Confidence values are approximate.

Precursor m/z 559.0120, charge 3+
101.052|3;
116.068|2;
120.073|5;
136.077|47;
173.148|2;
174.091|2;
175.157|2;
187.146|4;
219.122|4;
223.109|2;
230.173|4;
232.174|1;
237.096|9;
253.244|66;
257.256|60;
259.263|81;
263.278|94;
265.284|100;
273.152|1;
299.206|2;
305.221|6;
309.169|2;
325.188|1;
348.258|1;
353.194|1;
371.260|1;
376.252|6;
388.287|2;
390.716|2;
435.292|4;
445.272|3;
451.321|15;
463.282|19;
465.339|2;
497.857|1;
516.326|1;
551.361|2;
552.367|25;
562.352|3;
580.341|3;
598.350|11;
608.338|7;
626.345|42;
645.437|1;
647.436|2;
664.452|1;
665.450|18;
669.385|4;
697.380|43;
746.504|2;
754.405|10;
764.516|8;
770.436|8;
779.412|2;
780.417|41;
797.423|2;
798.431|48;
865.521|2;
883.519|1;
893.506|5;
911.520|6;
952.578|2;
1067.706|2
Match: [+304.2071]-ASYATIVLTK[+304.2071]
ID confidence: secure
Formula: C65[13C]14H133N13[15N]4O21
Monoisotopic mass: 1674.0213 Da
Precursor error: -4.3 ppm
Matched intensity: 43%
Cleavage: one end was not made by the enzyme
Stretches of unproven order: none
Assignments: y1 451.321 | y2 552.367 | y3 665.450 | y4 764.516 | b1 376.252 | b2 463.282 | b3 626.345 | b4 697.380 | b5 798.431 | b6 911.520 | y3-H2O 647.436 | y4-H2O 746.504 | b2-H2O 445.272 | b3-H2O 608.338 | b5-H2O 780.417 | b6-H2O 893.506 | a1 348.258 | a2 435.292 | a3 598.350 | a4 669.385 | a5 770.436 | a6 883.519 | imm Y 136.077

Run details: Sampled organism(s): Cricetulus griseus. Sample conditions: run type: fraction series; strain: CHO-K1 GS; material: cells; extract: tryptic peptides, high pH reversed-phase fraction; fraction: fraction 4. Digestion of the proteins employed trypsin. Which instrument? timsTOF Pro.